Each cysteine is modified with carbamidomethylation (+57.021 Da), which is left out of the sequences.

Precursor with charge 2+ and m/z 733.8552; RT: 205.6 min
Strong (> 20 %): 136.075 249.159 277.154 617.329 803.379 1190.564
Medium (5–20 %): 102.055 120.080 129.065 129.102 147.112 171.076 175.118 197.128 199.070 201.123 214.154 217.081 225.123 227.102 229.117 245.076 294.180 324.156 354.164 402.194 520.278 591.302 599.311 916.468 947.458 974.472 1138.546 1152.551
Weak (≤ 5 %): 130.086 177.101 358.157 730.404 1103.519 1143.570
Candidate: LYSEDELPPEFK
ID confidence: 0.99
Elemental formula: C68H99N13O23 | Intensity explained: 70% | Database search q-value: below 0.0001 | Source protein: CFA20 domain-containing protein (TRIADDRAFT_23937, B3RVF7) | Observed mass: 1465.696 Da | Stretches of unproven order: L1-Y2, D5-E6, P9-E10
Peak annotations: 102.055 -> imm(E) | 120.080 -> imm(F) | 129.102 -> y1-H2O | 130.086 -> y1-NH3 | 136.075 -> imm(Y) | 147.112 -> y1 | 199.070 -> SE-H2O internal | 217.081 -> SE internal | 227.102 -> PE internal | 245.076 -> ED internal | 249.159 -> a2 | 277.154 -> b2 | 294.180 -> y2 | 324.156 -> PPE internal | 358.157 -> DEL internal | 520.278 -> y4 | 599.311 -> y5-H2O | 617.329 -> y5 | 730.404 -> y6 | 974.472 -> y8 | 1103.519 -> y9 | 1190.564 -> y10

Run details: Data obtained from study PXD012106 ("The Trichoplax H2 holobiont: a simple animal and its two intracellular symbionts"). Organism(s): Trichoplax sp. H2. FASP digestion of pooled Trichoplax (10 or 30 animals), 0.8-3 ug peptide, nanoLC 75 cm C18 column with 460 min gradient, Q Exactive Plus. Sample details: material: whole animals. The digest was prepared with trypsin. MS/MS fragmentation: HCD.